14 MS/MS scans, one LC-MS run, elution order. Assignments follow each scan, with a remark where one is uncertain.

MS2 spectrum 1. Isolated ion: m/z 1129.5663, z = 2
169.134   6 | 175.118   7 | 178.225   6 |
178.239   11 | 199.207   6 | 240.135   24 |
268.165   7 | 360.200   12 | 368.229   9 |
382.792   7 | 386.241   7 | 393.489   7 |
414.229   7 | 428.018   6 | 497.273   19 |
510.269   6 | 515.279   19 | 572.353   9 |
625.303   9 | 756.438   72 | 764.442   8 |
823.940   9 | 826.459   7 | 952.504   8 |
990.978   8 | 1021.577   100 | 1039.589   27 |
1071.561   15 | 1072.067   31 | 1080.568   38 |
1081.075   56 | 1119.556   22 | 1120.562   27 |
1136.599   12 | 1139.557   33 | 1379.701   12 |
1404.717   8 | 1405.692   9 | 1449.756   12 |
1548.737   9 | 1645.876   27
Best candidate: EKKEPVANQDPVS[Phospho]PSLVQGR
Assignment confidence: 90%
Error: +3.4 ppm
Intensity explained: 67%
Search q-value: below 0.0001
Residues the ladder does not order: E1-K3, P5-D10, P11-S13, P14-S15, L16-V17, Q18-G19
Peak labels:
ion	m/z
y1	175.118
b2-H2O	240.135
int PVA	268.165
y3	360.200
b3-H2O	368.229
b3	386.241
b4-H2O	497.273
int PVANQ	510.269
b4	515.279
y5	572.353
y7	756.438
y10-H3PO4	1021.577
precursor-H3PO4++	1080.568
precursor-H3PO4++ isotope	1081.075
y10	1119.556
precursor-H2O++	1120.562
y11-H3PO4	1136.599
b13-H3PO4	1404.717
y14-H3PO4	1449.756
y16-H3PO4	1645.876

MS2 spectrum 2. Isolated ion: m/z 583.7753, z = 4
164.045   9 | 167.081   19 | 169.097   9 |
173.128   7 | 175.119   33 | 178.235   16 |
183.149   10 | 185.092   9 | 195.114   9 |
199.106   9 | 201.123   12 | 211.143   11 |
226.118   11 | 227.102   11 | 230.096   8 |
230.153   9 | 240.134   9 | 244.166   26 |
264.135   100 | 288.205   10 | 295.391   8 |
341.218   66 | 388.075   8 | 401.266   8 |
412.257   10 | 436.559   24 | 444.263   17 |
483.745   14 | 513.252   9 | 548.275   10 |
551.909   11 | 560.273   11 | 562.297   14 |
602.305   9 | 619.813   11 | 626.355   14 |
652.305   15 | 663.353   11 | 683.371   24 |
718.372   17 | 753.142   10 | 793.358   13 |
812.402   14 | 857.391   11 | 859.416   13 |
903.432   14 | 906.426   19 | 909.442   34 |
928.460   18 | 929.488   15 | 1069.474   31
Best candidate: KIMAPPERDMS[Phospho]PSEGDVAPPK
Assignment confidence: 80%
Alternative assignments: KIMAPPERDMSPS[Phospho]EGDVAPPK, probability 10%
These differ only in where the modification sits.
Peak labels, assuming the first:
ion	m/z
y2	244.166
y3	341.218
y4	412.257
b4	444.263
b11-H3PO4++	619.813
y6	626.355
y7	683.371

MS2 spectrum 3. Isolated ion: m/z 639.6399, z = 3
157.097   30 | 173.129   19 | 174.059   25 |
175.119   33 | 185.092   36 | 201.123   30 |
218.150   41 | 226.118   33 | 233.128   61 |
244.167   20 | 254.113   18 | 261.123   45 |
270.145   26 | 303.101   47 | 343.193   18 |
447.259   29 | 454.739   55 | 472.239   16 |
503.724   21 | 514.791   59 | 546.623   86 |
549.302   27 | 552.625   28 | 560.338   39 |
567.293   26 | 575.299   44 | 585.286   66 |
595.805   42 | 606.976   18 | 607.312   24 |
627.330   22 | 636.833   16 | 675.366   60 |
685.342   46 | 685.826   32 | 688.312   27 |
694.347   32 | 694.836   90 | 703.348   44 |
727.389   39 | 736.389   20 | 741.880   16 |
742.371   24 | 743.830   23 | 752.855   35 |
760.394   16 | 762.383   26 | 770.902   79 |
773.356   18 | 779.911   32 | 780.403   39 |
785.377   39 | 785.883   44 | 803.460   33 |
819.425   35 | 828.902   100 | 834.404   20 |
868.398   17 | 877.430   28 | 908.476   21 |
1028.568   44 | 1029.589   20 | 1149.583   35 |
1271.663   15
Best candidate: YPSSISSS[Phospho]PQKDLTQAK
Assignment confidence: 95%
Error: +2.6 ppm
Intensity explained: 39%
Residues the ladder does not order: S4-S8, P9-Q10, T14-Q15, A16-K17
Peak labels:
ion	m/z
y2-NH3	201.123
y2	218.150
a2	233.128
b2	261.123
y4	447.259
int PSSIS	472.239
y9++	514.791
y10-H3PO4++	549.302
y5	560.338
y16+++	585.286
precursor-H3PO4+++	606.976
precursor-H3PO4+++ isotope	607.312
y6	675.366
y14-H3PO4++	736.389
y15-H3PO4++	779.911
y14++	785.377
y14++ isotope	785.883
y7	803.460
y15++	828.902
y16++	877.430
y9	1028.568
y12-H3PO4	1271.663

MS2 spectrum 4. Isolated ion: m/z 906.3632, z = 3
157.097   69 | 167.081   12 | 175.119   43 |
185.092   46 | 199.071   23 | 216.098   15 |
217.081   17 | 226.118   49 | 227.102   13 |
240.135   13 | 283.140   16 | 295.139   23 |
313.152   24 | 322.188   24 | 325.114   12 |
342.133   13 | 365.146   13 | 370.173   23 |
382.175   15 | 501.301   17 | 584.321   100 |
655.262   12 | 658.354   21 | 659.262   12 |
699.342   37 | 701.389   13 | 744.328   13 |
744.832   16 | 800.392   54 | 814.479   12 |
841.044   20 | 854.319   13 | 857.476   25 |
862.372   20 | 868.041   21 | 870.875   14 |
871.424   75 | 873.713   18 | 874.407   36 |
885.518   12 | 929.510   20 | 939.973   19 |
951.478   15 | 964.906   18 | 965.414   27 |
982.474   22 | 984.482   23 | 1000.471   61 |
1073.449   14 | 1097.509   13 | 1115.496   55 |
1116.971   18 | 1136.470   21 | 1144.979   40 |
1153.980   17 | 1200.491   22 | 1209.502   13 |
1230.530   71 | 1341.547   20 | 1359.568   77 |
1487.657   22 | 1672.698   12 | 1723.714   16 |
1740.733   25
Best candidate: SPQGSS[Phospho]ESTSSDKEDDEATDYVFR
Assignment confidence: 40%
Alternative assignments: SPQGSSES[Phospho]TSSDKEDDEATDYVFR, probability 25%; SPQGSSESTS[Phospho]SDKEDDEATDYVFR, probability 15%; SPQGSSEST[Phospho]SSDKEDDEATDYVFR, probability 10%; anything else, probability 10%
These differ only in where the modification sits.
Peak labels, assuming the first:
ion	m/z
a2	157.097
b2-H2O	167.081
y1	175.119
b2	185.092
int ES-H2O	199.071
int ES	217.081
int PQ	226.118
int PQG	283.140
b3-H2O	295.139
b3	313.152
y2	322.188
b4	370.173
y4	584.321
b7-H3PO4	655.262
y5	699.342
y12++	744.328
y12++ isotope	744.832
y6	800.392
y7	871.424
precursor-H3PO4+++	873.713
y8-H2O	982.474
y8	1000.471
y9-H2O	1097.509
y9	1115.496
y21-H3PO4++	1153.980
y10	1230.530
y11-H2O	1341.547
y11	1359.568
y12	1487.657
y14-NH3	1672.698

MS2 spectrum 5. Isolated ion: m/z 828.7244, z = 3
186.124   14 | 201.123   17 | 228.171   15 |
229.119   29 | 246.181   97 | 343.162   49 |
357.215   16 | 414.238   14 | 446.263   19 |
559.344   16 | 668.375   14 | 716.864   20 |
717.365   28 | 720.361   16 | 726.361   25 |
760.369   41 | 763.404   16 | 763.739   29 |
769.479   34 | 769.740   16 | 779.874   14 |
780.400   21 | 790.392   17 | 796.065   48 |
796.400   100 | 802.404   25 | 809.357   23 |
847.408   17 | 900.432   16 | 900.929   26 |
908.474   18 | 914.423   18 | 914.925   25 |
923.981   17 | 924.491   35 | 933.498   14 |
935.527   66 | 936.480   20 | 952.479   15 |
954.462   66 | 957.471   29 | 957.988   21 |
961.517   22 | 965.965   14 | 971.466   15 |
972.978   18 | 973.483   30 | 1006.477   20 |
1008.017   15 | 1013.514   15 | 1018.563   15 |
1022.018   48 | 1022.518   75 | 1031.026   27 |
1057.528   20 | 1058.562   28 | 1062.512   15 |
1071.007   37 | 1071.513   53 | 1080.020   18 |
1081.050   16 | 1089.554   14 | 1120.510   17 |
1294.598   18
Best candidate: LDNVGETRS[Phospho]PQDRS[Phospho]PILAEVK
Assignment confidence: 90%
Alternative assignments: LDNVGET[Phospho]RSPQDRS[Phospho]PILAEVK, probability 5%
These differ only in where the modification sits.
Error: +2.2 ppm
Intensity explained: 52%
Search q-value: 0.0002
Residues the ladder does not order: L1-D2, V4-S9, P10-R13, P15-I16, A18-E19, V20-K21
Peak labels, assuming the first:
ion	m/z
a2	201.123
y2-H2O	228.171
b2	229.119
y2	246.181
b3	343.162
y3-H2O	357.215
y4	446.263
y5	559.344
y12++	716.864
y12++ isotope	717.365
y7	769.479
precursor-H3PO4+++	796.065
precursor-H3PO4+++ isotope	796.400
b14-H3PO4++	809.357
b16-H3PO4++	914.423
b16-H3PO4++ isotope	914.925
y8	936.480
b9-H3PO4	954.462
y17-H3PO4++	972.978
y17-H3PO4++ isotope	973.483
b18-H3PO4++	1006.477
y18-H3PO4++	1022.518
b19-H3PO4++	1071.007
y18++	1071.513
b12-H3PO4	1294.598

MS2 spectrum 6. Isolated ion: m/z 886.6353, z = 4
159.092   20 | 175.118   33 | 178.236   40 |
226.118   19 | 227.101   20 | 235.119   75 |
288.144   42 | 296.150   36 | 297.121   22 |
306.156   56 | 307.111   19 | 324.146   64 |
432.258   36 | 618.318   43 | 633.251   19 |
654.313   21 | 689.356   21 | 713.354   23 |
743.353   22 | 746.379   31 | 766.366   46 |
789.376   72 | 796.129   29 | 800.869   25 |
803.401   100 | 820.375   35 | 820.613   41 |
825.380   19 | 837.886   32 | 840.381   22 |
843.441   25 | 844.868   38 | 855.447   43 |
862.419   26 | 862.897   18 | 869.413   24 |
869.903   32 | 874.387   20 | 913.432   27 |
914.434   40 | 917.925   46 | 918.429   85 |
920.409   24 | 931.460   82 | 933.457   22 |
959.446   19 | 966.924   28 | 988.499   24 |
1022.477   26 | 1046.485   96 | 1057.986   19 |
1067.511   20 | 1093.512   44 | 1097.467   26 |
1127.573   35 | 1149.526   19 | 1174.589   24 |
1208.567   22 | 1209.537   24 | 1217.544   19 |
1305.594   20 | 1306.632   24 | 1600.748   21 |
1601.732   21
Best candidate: APHWTS[Phospho]ASLTEAAAHPHS[Phospho]PEMKDQGGAGEGLSR
Assignment confidence: 55%
Alternative assignments: APHWTSAS[Phospho]LTEAAAHPHS[Phospho]PEMKDQGGAGEGLSR, probability 30%; APHWT[Phospho]SASLTEAAAHPHS[Phospho]PEMKDQGGAGEGLSR, probability 10%
These differ only in where the modification sits.
Peak labels, assuming the first:
ion	m/z
imm. W	159.092
y1	175.118
int PE	227.101
int PH	235.119
b3-H2O	288.144
int HW-CO	296.150
b3	306.156
int HW	324.146
y4	432.258
y6	618.318
y7	689.356
y8	746.379
y15++	766.366
y16-H3PO4++	800.869
y9	803.401
b8-H3PO4	820.375
y17-H3PO4++	869.413
y10-H2O	913.432
y10-NH3	914.434
y18-H3PO4++	917.925
y18-H3PO4++ isotope	918.429
y10	931.460
b9-H3PO4	933.457
y18++	966.924
y11	1046.485
y21-H2O++	1097.467
y12	1174.589
y16-H3PO4	1600.748

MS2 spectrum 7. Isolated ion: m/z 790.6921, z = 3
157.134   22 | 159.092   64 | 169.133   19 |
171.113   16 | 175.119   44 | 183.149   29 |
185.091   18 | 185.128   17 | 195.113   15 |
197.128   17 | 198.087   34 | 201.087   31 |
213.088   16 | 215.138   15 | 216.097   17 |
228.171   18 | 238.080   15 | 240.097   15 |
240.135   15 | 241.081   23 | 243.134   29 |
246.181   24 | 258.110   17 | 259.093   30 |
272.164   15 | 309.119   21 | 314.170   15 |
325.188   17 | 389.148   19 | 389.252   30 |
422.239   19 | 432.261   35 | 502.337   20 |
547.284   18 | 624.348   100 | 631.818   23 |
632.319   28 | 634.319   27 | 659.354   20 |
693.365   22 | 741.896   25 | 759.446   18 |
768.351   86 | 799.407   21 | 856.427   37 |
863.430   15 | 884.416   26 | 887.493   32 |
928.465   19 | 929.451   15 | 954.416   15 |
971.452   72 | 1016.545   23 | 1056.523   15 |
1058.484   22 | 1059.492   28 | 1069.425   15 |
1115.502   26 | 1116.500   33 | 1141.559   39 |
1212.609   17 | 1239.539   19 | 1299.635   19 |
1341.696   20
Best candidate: ETTGGAPTM[Oxidation]S[Phospho]PDLEQEQLTIR
Assignment confidence: 60%
Alternative assignments: ETTGGAPT[Phospho]M[Oxidation]SPDLEQEQLTIR, probability 10%; ET[Phospho]TGGAPTM[Oxidation]SPDLEQEQLTIR, probability 10%; ETT[Phospho]GGAPTM[Oxidation]SPDLEQEQLTIR, probability 10%
These differ only in where the modification sits.
Peak labels, assuming the first:
ion	m/z
y1	175.119
b2-H2O	213.088
y3	389.252
y4	502.337
y6	759.446
y7	887.493
y16-NH3++	954.416
y8	1016.545
y11	1341.696

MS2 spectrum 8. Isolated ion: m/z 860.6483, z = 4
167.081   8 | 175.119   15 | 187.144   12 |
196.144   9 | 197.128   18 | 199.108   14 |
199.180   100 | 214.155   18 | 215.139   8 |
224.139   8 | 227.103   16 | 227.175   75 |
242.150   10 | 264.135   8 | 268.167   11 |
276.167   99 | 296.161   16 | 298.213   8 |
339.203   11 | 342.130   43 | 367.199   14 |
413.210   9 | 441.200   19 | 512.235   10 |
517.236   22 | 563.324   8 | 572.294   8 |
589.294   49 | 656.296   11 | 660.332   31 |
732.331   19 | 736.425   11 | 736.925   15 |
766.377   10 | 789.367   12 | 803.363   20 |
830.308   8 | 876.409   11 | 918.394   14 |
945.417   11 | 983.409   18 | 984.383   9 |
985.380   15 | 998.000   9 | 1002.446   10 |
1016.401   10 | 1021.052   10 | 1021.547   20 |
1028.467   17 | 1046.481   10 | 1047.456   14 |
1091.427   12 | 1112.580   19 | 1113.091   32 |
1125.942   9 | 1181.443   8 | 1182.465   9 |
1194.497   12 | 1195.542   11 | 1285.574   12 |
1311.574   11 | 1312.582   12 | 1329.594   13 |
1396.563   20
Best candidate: QLAALTLEDEEEVKKEADPGETS[Phospho]SEAPSETR
Assignment confidence: 55%
Alternative assignments: QLAALT[Phospho]LEDEEEVKKEADPGETSSEAPSETR, probability 25%; QLAALTLEDEEEVKKEADPGET[Phospho]SSEAPSETR, probability 10%; anything else, probability 10%
These differ only in where the modification sits.
Peak labels, assuming the first:
ion	m/z
y1	175.119
a2	214.155
b2-H2O	224.139
b2	242.150
y2	276.167
b3-NH3	296.161
b4-NH3	367.199
y5	589.294
y6	660.332
y7	789.367
y8	876.409
b18-H2O++	998.000
y10-H3PO4	1046.481
y13-H3PO4	1329.594

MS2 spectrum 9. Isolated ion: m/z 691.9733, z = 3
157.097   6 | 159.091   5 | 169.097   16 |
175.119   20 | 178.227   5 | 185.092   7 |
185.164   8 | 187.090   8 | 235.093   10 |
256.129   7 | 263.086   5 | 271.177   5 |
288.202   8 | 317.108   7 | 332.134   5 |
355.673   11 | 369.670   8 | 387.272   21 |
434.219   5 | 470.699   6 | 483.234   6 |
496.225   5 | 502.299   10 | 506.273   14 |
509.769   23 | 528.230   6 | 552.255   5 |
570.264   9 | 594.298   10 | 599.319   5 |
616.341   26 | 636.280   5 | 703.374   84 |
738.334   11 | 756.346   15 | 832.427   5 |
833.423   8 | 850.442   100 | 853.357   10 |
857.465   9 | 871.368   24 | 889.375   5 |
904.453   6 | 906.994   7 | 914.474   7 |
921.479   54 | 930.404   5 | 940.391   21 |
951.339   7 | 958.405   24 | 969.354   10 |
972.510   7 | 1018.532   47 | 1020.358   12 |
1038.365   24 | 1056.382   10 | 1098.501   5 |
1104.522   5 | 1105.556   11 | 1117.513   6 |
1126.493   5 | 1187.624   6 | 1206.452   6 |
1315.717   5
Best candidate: ETRNS[Phospho]WDSPAFSNDVIR
Assignment confidence: 60%
Alternative assignments: ET[Phospho]RNSWDSPAFSNDVIR, probability 40%
These differ only in where the modification sits.
Peak labels, assuming the first:
ion	m/z
int SP-CO	157.097
imm. W	159.091
int PA	169.097
y1	175.119
int SP	185.092
int SPA	256.129
y2-NH3	271.177
y2	288.202
int SND	317.108
y3	387.272
b4-H2O	483.234
y4	502.299
y9++	509.769
b9-H3PO4++	528.230
b5-H3PO4	570.264
y5-NH3	599.319
y5	616.341
y6	703.374
b6-H3PO4	756.346
y7-H2O	832.427
y7	850.442
b7-H3PO4	871.368
y8-NH3	904.453
y8	921.479
b7-H2O	951.339
b8-H3PO4	958.405
b7	969.354
y9	1018.532
b8-H2O	1038.365
b8	1056.382
y10	1105.556
b10-H3PO4	1126.493
b10-H2O	1206.452

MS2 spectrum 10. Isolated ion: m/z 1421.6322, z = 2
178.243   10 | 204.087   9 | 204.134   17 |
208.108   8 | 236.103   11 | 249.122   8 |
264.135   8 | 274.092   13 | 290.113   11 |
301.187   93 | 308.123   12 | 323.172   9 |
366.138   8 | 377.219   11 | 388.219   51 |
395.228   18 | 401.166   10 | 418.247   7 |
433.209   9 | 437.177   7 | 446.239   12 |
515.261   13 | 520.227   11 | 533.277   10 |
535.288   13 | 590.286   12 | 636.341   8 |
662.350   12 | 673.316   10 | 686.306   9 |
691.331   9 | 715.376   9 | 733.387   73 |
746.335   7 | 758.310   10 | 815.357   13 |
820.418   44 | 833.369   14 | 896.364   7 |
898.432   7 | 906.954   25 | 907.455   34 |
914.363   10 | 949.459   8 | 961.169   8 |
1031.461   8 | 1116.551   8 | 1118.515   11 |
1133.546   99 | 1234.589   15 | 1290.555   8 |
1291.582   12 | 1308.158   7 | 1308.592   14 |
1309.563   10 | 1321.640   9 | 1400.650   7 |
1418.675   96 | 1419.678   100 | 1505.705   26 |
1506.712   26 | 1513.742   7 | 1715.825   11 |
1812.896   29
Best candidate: GYSYFTGSS[Phospho]PPLSPSTPSESPTFSPGK
Assignment confidence: 65%
Alternative assignments: GYSYFTGS[Phospho]SPPLSPSTPSESPTFSPGK, probability 20%; GYSYFT[Phospho]GSSPPLSPSTPSESPTFSPGK, probability 15%
These differ only in where the modification sits.
Peak labels, assuming the first:
ion	m/z
y2	204.134
int FT	249.122
b3-H2O	290.113
y3	301.187
b3	308.123
y4	388.219
int PPLS	395.228
int PSES	401.166
int SPTF	433.209
y5	535.288
y6	636.341
y7-H2O	715.376
y7	733.387
b7-H2O	758.310
y8	820.418
y18-NH3++	898.432
y18++	906.954
y18++ isotope	907.455
y9	949.459
y11	1133.546
y12	1234.589
y13	1321.640
y14-H2O	1400.650
y14	1418.675
y14 isotope	1419.678
y15	1505.705
y15 isotope	1506.712
y17	1715.825
y18	1812.896

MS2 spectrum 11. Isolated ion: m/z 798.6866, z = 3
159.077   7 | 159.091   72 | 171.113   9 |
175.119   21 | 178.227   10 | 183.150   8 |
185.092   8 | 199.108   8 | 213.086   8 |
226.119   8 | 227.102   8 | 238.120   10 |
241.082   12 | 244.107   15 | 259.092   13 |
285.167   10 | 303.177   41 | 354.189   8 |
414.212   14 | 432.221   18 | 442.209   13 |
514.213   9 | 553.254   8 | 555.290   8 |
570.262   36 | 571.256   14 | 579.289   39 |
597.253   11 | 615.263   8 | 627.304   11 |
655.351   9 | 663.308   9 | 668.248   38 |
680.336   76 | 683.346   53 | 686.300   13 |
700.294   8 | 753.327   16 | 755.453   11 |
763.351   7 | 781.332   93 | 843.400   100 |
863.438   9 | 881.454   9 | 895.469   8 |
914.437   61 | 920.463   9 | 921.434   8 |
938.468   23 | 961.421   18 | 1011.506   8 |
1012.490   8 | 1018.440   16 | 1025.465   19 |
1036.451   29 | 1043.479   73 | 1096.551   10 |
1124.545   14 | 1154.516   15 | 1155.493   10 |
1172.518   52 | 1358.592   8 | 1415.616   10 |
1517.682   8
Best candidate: RQS[Phospho]TDLPTGWEEAYTFEGAR
Assignment confidence: 80%
Alternative assignments: RQST[Phospho]DLPTGWEEAYTFEGAR, probability 20%
These differ only in where the modification sits.
Peak labels, assuming the first:
ion	m/z
int TG	159.077
imm. W	159.091
int PT-CO	171.113
y1	175.119
int PT	199.108
int EE-H2O	241.082
int GW	244.107
int EE	259.092
b2	285.167
y3	303.177
b3-H3PO4	354.189
y4-H2O	414.212
y4	432.221
int PTGW	442.209
b5-H3PO4	570.262
y5	579.289
b11-H3PO4++	627.304
y6-NH3	663.308
y6	680.336
b6-H3PO4	683.346
int PTGWEE	700.294
a6	753.327
b6	781.332
y7	843.400
b8-H3PO4	881.454
y8	914.437
b9-H3PO4	938.468
b8-H2O	961.421
b9-H2O	1018.440
y9-H2O	1025.465
b9	1036.451
y9	1043.479
b10-H3PO4	1124.545
y10-H2O	1154.516
y10-NH3	1155.493
y10	1172.518
y11	1358.592
y12	1415.616

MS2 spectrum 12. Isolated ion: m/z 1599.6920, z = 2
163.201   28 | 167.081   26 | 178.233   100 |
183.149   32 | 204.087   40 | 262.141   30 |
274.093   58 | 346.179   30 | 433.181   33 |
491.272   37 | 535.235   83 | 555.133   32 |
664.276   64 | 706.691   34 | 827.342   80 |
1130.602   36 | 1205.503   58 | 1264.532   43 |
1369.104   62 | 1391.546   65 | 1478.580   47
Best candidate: YTVPLPS[Phospho]PVQDSENLSGESGSFYEGTDDK
Assignment confidence: 70%
Alternative assignments: YTVPLPSPVQDS[Phospho]ENLSGESGSFYEGTDDK, probability 15%; YT[Phospho]VPLPSPVQDSENLSGESGSFYEGTDDK, probability 5%
These differ only in where the modification sits.
Peak labels, assuming the first:
ion	m/z
y2	262.141
b3-H2O	346.179
y5	535.235
y6	664.276
y7	827.342
y11	1205.503
y26-H3PO4++	1369.104
y13	1391.546
y14	1478.580

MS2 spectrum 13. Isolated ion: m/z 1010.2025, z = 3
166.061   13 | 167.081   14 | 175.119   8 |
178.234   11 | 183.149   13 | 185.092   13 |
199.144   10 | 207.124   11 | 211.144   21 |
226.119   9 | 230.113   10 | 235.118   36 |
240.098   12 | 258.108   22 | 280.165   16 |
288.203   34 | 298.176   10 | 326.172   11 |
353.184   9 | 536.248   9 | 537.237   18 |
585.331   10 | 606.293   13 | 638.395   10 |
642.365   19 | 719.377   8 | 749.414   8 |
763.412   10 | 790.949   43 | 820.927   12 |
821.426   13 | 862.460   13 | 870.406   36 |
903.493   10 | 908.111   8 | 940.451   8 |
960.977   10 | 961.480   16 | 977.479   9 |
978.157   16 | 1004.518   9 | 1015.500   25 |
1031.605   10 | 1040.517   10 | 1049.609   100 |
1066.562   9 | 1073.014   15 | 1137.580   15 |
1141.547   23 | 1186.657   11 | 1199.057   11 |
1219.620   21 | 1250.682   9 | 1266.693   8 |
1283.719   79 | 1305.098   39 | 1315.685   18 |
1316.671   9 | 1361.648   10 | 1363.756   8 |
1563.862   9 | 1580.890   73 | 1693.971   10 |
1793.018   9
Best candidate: QEINS[Phospho]PTSTVVVIPSIPHPSLNHGLLAK
Assignment confidence: 85%
Alternative assignments: anything else, probability 15%
Error: +2.1 ppm
Intensity explained: 53%
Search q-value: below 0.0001
Residues the ladder does not order: Q1-E2, I3-V11, P14-I16, P19-N22, H23-K28
Peak labels:
ion	m/z
int PS-H2O	167.081
int IP-CO	183.149
int PS	185.092
int VV	199.144
int PH-CO	207.124
int IP	211.144
a2	230.113
int PH	235.118
b2-H2O	240.098
b2	258.108
int IPS-H2O	280.165
int IPS	298.176
b3-H2O	353.184
y11-NH3++	585.331
y6	638.395
y12++	642.365
y15++	790.949
precursor-NH3+++	1004.518
y10-H2O	1031.605
y10	1049.609
y11	1186.657
y12-NH3	1266.693
y12	1283.719
y15-NH3	1563.862
y15	1580.890
y16	1693.971
y17	1793.018

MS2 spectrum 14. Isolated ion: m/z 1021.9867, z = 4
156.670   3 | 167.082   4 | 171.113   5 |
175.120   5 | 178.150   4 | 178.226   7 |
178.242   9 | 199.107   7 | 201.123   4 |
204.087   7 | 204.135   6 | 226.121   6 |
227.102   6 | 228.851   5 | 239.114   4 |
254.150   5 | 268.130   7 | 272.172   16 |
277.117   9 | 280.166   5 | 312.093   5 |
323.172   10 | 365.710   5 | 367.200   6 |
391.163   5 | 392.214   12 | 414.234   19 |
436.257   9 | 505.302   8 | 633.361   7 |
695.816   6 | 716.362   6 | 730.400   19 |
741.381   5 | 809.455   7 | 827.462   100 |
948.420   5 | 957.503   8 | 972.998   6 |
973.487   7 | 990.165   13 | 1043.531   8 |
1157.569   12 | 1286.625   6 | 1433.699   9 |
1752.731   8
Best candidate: GSSDSLDSLSPRTEAVS[Phospho]PTVSQLSAVFENSEPPGALTSGK
Assignment confidence: 25%
Alternative assignments: GSSDSLDSLS[Phospho]PRTEAVSPTVSQLSAVFENSEPPGALTSGK, probability 25%; GSSDSLDS[Phospho]LSPRTEAVSPTVSQLSAVFENSEPPGALTSGK, probability 5%; GSSDSLDSLSPRTEAVSPTVSQLS[Phospho]AVFENSEPPGALTSGK, probability 5%; anything else, probability 40%
These differ only in where the modification sits.
Peak labels, assuming the first:
ion	m/z
int AV	171.113
int PT	199.107
int SL	201.123
y2	204.135
int PGA	226.121
int EP	227.102
int FE	277.117
int PPGA	323.172
y8++	365.710
int FEN	391.163
y4	392.214
y9++	414.234
int PPGAL	436.257
y5	505.302
y7	633.361
y8	730.400
y9-H2O	809.455
y9	827.462
y19-H2O++	957.503
y11	1043.531
y12	1157.569
y13	1286.625
y14	1433.699
b17-NH3	1752.731

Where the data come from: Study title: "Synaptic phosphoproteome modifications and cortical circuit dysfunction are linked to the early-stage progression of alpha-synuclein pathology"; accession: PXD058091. Species sampled: Mus musculus. Sample details: strain: C57; material: sensorimotor cortex homogenate; treatment: alpha-synuclein preformed fibrils; time: 3 months post-injection; extract: phosphopeptide enrichment (PolyMAC). Digestion of the proteins employed trypsin. Spectra were recorded on Orbitrap Fusion Lumos using HCD fragmentation.